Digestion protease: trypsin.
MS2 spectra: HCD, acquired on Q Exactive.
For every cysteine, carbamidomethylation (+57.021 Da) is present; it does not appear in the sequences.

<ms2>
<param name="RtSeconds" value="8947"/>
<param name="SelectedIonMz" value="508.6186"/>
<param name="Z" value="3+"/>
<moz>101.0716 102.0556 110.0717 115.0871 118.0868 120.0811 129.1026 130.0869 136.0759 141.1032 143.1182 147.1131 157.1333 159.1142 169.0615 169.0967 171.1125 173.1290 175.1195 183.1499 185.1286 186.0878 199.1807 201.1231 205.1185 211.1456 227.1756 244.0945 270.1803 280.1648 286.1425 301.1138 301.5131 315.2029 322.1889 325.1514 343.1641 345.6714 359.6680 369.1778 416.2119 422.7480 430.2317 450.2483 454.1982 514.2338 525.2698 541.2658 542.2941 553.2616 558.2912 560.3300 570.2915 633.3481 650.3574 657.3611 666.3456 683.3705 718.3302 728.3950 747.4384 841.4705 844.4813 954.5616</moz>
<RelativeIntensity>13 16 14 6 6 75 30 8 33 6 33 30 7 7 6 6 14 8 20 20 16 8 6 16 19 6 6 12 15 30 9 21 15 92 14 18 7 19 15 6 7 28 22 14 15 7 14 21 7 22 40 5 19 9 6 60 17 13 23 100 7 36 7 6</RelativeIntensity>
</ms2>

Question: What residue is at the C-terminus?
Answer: Lysine (K).

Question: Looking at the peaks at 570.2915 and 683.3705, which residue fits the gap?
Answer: The match is leucine or isoleucine (L/I): gap 113.0790, residue mass 113.0841.

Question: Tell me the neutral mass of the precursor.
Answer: Evaluating 3 × (m/z − 1.00728) gives 1522.834 Da.

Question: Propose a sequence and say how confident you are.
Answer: ANDLGVLLAVQDPAK, probability 0.99

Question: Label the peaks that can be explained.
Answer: 101.0716 = Imm-Q, 129.1026 = y1-H2O, 130.0869 = y1-NH3, 141.1032 = internal PA-CO, 143.1182 = internal LG-CO, 147.1131 = y1, 157.1333 = internal LA-CO, 169.0615 = b2-NH3, 169.0967 = internal PA, 171.1125 = internal LG, 185.1286 = internal LA, 186.0878 = b2, 199.1807 = internal LL-CO, 201.1231 = y2-NH3, 227.1756 = internal LL, 244.0945 = internal QD, 270.1803 = internal LGV, 286.1425 = internal DLG, 301.1138 = b3, 315.2029 = y3, 343.1641 = internal NDL, 430.2317 = y4, 454.1982 = b5-NH3, 541.2658 = y5-NH3, 542.2941 = a6, 553.2616 = b6-NH3, 558.2912 = y5, 570.2915 = b6, 657.3611 = y6, 666.3456 = b7-NH3, 683.3705 = b7, 728.3950 = y7, 841.4705 = y8, 954.5616 = y9

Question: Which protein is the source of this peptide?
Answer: Protein RRP5 homolog (PDCD11, A0A8V0ZNQ3, Gallus gallus), residues 1023 to 1037.

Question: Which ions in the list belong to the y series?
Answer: y1, y3, y4, y5, y6, y7, y8 and y9.

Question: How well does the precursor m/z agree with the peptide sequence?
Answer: Expected m/z 508.6191; deviation -1.0 ppm.